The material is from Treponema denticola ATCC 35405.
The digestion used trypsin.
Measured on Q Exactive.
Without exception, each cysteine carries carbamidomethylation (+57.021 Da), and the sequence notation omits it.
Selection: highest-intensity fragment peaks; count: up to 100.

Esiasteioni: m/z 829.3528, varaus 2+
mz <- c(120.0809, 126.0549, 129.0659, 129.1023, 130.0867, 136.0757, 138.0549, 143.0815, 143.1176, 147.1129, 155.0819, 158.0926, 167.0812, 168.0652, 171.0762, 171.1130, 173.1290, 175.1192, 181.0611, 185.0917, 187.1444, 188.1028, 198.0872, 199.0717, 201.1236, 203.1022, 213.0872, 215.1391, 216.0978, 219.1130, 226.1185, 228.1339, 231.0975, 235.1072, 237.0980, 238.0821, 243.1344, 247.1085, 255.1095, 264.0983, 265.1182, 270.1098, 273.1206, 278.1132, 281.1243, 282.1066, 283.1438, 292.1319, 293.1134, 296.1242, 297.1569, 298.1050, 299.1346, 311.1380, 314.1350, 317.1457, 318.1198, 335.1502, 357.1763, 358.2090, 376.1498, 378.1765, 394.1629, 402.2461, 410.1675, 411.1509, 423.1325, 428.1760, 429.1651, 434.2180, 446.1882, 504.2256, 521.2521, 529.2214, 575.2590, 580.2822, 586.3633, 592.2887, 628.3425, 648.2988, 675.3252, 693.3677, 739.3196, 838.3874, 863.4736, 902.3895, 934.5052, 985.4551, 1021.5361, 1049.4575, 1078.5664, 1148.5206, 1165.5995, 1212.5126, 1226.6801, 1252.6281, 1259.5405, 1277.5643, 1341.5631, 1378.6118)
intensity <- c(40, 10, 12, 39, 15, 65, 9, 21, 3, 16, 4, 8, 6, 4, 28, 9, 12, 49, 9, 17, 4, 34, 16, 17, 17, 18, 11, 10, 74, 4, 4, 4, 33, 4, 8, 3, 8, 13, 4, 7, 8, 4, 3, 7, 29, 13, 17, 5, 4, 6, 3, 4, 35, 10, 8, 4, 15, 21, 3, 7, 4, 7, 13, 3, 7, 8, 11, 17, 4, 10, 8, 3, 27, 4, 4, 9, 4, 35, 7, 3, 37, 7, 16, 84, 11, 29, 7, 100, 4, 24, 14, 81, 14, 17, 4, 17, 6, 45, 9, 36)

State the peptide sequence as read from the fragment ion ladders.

The precursor sits at m/z 829.3528 with charge 2+, so the neutral mass is 1656.691 Da.

The y ions, taken from the C-terminus, build up from water plus a proton (19.018):
y1 175.1192: +156.1014 = R
y2 335.1502: +160.0310 = C(+57.02)
y3 434.2180: +99.0678 = V
y4 521.2521: +87.0341 = S
y5 592.2887: +71.0366 = A
y6 739.3196: +147.0309 = M(+15.99)
y7 902.3895: +163.0699 = Y
y8 1049.4575: +147.0680 = F
y9 1212.5126: +163.0551 = Y
y10 1341.5631: +129.0505 = E
Intact peptide (MH+) less the final y ion: 316.14 = a gap that may be C(+57.02) + R (this step gives no order)

In the b series, reading runs from the N-terminus and begins at a proton (1.007):
b2 216.0978: +215.0905 = a gap that may be N + T, or Q + S (this step gives no order)
b3 317.1457: +101.0479 = T
b4 446.1882: +129.0425 = E

These steps get as far as [215.0905]TEYFYM(ox)ASVCR, leaving the gaps open.

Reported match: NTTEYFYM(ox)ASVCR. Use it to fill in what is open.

Gap 215.0905 -> NT (215.091)
Whole peptide: calculated 1656.691 Da, measured 1656.691.

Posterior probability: 99%
Explained peaks: Imm-F (120.0809), Imm-Y (136.0757), y1-NH3 (158.0926), y1 (175.1192), a2 (188.1028), b2-H2O (198.0872), b2-NH3 (199.0717), b2 (216.0978), b3-H2O (299.1346), b3 (317.1457), y2-NH3 (318.1198), y2 (335.1502), TEY-H2O internal (376.1498), TEY internal (394.1629), b4-H2O (428.1760), b4-NH3 (429.1651), y3 (434.2180), b4 (446.1882), y4-NH3 (504.2256), y4 (521.2521), y5-NH3 (575.2590), y5 (592.2887), y6-CH4SO (675.3252), y6 (739.3196), y7-CH4SO (838.3874), y7 (902.3895), y8-CH4SO (985.4551), y8 (1049.4575), y9-CH4SO (1148.5206), y9 (1212.5126), y10-CH4SO (1277.5643), y10 (1341.5631), y11-CH4SO (1378.6118)